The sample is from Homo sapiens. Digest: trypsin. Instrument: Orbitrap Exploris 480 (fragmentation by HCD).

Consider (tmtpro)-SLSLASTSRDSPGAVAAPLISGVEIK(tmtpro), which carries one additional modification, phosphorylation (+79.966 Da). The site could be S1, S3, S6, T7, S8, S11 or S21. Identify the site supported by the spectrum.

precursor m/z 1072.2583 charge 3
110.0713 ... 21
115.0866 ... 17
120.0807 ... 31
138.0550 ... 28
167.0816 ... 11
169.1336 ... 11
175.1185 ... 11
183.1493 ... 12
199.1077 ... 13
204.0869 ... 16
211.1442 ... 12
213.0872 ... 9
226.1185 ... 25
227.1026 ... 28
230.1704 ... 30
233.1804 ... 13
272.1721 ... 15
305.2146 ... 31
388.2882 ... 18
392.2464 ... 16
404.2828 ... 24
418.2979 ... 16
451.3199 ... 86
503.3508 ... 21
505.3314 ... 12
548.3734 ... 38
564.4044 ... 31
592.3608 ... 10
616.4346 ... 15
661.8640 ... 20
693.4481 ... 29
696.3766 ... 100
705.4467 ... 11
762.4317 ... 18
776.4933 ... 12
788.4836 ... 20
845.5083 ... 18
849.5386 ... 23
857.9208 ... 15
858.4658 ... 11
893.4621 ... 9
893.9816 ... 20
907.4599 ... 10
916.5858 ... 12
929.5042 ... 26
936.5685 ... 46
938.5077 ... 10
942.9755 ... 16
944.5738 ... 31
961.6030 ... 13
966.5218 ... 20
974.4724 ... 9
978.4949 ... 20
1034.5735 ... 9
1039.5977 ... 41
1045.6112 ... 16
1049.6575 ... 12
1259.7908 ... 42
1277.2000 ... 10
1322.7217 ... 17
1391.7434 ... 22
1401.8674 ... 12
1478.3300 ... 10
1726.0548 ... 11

The ion evidence from b10^2+ at 661.8640 and b10 at 1322.7217 matches a modified S11 and not a modification on S8. The ion evidence from b10^2+ at 661.8640 and b10 at 1322.7217 matches a modified S11 and not a modification on T7. There is a fit between b10^2+ at 661.8640 and b10 at 1322.7217 and S11, and none between b10^2+ at 661.8640 and b10 at 1322.7217 and S6. The modification is located at S11, i.e. (tmtpro)-SLSLASTSRDS(ph)PGAVAAPLISGVEIK(tmtpro).

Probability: 98%
Labelled peaks:
451.32,y1
564.40,y2
693.45,y3
849.54,y5
936.57,y6
1049.66,y7
1259.79,y9
1401.87,y11
1726.05,y15
392.25,b1
505.33,b2
592.36,b3
705.45,b4
1322.72,b10
661.86,b10^2+
857.92,b14^2+
907.46,b15^2+
942.98,b16^2+
978.49,b17^2+
938.51,y16-NH3^2+
845.51,b6-H2O
1391.74,b11-H3PO4
696.38,b11-H3PO4^2+
858.47,b15-H3PO4^2+
893.98,b16-H3PO4^2+
929.50,b17-H3PO4^2+
1034.57,b19-H3PO4^2+
1277.20,b24-H3PO4^2+
1039.60,prec-H3PO4^3+
183.15,int PL-CO
211.14,int PL
226.12,int PGA
305.21,intact tag